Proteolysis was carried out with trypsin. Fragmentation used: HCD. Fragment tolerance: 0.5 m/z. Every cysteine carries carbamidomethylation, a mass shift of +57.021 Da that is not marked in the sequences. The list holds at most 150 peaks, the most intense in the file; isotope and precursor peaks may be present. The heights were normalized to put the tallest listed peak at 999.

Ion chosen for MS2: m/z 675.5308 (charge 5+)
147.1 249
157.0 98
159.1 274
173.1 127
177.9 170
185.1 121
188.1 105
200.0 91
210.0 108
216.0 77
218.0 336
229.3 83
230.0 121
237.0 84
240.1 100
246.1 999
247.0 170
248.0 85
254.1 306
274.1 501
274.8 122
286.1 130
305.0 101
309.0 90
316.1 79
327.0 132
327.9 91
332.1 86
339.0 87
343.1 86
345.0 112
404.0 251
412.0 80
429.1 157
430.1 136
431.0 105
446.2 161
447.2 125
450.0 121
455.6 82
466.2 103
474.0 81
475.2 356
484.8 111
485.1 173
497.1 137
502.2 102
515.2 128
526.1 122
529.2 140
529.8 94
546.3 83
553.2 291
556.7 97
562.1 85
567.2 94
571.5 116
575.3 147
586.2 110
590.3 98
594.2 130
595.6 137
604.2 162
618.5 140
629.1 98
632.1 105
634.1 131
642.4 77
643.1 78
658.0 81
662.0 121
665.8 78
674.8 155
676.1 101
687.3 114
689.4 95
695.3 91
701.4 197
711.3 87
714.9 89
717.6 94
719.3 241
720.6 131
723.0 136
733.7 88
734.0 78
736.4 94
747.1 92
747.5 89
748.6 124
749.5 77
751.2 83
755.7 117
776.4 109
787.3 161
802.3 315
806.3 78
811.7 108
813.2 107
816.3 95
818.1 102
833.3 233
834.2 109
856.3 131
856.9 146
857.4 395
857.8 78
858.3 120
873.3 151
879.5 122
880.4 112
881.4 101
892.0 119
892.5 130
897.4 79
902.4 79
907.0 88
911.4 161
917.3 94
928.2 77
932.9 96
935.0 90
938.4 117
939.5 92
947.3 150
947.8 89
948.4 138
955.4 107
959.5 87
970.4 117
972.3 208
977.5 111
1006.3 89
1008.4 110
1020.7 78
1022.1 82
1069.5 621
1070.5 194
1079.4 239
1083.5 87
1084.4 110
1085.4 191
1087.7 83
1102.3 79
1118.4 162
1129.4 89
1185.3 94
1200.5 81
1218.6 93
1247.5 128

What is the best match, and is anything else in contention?
CLVEKGDVAFVKHQTVTQNTNGNNDEAWAK (confidence 98%)

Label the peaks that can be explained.
* 147.1 = y1
* 159.1 = Imm-W
* 218.0 = y2
* 246.1 = a2
* 274.1 = b2
* 404.0 = y3
* 475.2 = y4
* 502.2 = b4
* 604.2 = y5
* 687.3 = b6
* 719.3 = y6
* 802.3 = b7
* 806.3 = b14++
* 833.3 = y7
* 834.2 = y7 iso1
* 857.4 = b15++
* 897.4 = b16-H2O++
* 947.3 = y8
* 972.3 = b9
* 1102.3 = b10-NH3
* 1118.4 = y10
* 1218.6 = b11

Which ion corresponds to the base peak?
The signal at m/z 246.1 corresponds to a2, namely the first 2 residues (CL), charge 1+, minus CO.

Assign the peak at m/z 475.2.
m/z: 475.2 | Ion: y4 | Description: the last 4 residues (AWAK), charge 1+